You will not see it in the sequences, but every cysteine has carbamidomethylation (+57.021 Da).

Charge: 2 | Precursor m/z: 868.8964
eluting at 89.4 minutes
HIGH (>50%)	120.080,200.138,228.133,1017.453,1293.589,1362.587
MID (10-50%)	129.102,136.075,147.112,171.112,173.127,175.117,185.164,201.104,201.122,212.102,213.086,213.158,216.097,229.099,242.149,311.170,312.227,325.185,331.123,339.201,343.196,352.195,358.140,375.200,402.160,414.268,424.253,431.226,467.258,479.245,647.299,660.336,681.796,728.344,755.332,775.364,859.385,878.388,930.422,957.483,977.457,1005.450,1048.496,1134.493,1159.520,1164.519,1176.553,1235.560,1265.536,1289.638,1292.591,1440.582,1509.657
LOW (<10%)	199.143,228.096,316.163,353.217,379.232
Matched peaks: 175.117 -> y1 +R, 660.336 -> y7, 775.364 -> y8 +D, 1005.450 -> y10 +TE, 1134.493 -> y11 +E, 1265.536 -> y12 +M, 1362.587 -> y13 +P, 681.796 -> y13(2+), 1509.657 -> y14 +F, 755.332 -> y14(2+), 228.133 -> b2 +NL, 375.200 -> b3 +F, 200.138 -> a2, 358.140 -> internal PME, 120.080 -> imm(F)
Proposed peptides:
#1 NLFPMETEDGGGVQSR (99%)
PTMs: none
Theoretical neutral mass: 1735.7835 Da
Precursor error: -3.1 ppm
Explained intensity: 33%
Bond coverage: 8 of 15
From protein: poly(ADP-ribose) glycohydrolase (PARG, A0A671Y3X9)
Residues the ladder does not order: N1-L2, T7-E8, G10-S15

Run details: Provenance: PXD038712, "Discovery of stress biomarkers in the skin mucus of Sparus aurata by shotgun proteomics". The material is from Sparus aurata. Recorded for this sample: material: skin mucus; treatment: hypoxia. The proteins were cleaved with trypsin. MS/MS acquired on Q Exactive.